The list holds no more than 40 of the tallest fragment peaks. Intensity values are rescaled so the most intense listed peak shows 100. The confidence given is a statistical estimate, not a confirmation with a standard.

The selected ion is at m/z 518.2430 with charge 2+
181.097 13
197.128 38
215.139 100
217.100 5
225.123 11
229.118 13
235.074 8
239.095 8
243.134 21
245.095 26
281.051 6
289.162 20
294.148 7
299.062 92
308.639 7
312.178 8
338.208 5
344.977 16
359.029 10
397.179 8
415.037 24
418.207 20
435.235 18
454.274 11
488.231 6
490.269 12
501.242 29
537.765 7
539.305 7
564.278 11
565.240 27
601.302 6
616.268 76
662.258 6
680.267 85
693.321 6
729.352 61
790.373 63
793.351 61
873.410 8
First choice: EIIDM[Oxidation]ENR
Chance of being right: 99%
Formula: C41H70N12O17S
Calculated mass: 1034.4703 Da
Error: +1.1 ppm
Explained intensity: 55%
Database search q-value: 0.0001
Protein: P840 reaction center 17 kDa protein (pscD, Q8KEP5)
Residues: 93-100
Organism: Chlorobaculum tepidum
Order not shown by the fragments: E1-I2, N7-R8
Fragment annotation: 215.139 = a2 | 225.123 = b2-H2O | 243.134 = b2 | 289.162 = y2 | 338.208 = b3-H2O | 397.179 = y6++ | 418.207 = y3 | 501.242 = y4-CH4SO | 565.240 = y4 | 616.268 = y5-CH4SO | 662.258 = y5-H2O | 680.267 = y5 | 729.352 = y6-CH4SO | 793.351 = y6

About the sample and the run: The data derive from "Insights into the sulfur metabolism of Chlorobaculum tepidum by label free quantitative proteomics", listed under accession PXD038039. This one is from Chlorobaculum tepidum TLS. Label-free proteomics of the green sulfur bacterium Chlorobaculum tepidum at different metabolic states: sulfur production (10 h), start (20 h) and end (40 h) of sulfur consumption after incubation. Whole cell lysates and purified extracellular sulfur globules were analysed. Sample conditions: material: whole cell lysate; time: 40 hours post incubation. The digest was prepared with trypsin. Fragment ions were generated by HCD.